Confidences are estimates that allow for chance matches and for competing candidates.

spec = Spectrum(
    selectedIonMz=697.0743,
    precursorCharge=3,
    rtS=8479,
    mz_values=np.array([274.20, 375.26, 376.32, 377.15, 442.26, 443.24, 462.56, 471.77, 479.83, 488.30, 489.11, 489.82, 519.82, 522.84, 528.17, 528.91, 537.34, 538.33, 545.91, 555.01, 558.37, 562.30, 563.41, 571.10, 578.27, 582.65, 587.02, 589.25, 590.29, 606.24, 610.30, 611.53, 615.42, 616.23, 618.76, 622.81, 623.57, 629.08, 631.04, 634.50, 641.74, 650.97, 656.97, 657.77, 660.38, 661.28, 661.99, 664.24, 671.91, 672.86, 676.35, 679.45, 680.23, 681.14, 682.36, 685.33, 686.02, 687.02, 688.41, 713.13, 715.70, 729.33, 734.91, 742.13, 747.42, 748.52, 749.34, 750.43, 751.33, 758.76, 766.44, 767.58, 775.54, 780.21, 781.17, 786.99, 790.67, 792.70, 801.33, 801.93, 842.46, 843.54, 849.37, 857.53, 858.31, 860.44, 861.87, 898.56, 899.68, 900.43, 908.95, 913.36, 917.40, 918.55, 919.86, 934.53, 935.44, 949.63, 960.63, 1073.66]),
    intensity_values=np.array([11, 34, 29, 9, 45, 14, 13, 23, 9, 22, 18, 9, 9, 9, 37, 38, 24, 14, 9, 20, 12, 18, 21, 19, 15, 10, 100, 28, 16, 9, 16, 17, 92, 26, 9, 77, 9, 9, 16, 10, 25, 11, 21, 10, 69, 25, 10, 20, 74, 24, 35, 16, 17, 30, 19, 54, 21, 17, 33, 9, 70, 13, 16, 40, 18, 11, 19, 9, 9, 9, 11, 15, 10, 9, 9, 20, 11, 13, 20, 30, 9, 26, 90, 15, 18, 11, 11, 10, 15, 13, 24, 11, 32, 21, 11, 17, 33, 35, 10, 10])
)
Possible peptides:
#1 (tmt)-ATALADTSLVGLSATLTVR 0.90
Modified residues: a TMT 6/10/11-plex tag on the N-terminus; Mass error: +0.8 ppm; Share of listed intensity explained: 32%; Bond coverage: 9 of 18; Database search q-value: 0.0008; Source protein: Uncharacterized protein (PAPYR_1509, A0ABQ8UYK7); Organism: Paratrimastix pyriformis; Measured neutral mass: 2088.201 Da
Identified fragments: 274.20 is y2 | 375.26 is y3 | 488.30 is y4 | 537.34 is b9(2+) | 587.02 is b10(2+) | 589.25 is y5 | 615.42 is b11(2+) | 660.38 is y6 | 661.28 is y6 M+1 | 671.91 is b12(2+) | 715.70 is b13(2+) | 742.13 is b14-H2O(2+) | 747.42 is y7 | 748.52 is y7 M+1 | 801.93 is b15(2+) | 860.44 is y8 | 917.40 is y9 | 918.55 is y9 M+1 | 1073.66 is b9

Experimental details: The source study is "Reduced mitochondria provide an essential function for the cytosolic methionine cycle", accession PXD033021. The material is from Paratrimastix pyriformis. Experimental condition: material: cells; tmt channels: differential centrifugation subcellular fractions (LOPIT). The digestion used trypsin. Fragment spectra were generated by CID and measured on Orbitrap Fusion. Fragments were measured at unit resolution, so match them within 0.5 m/z.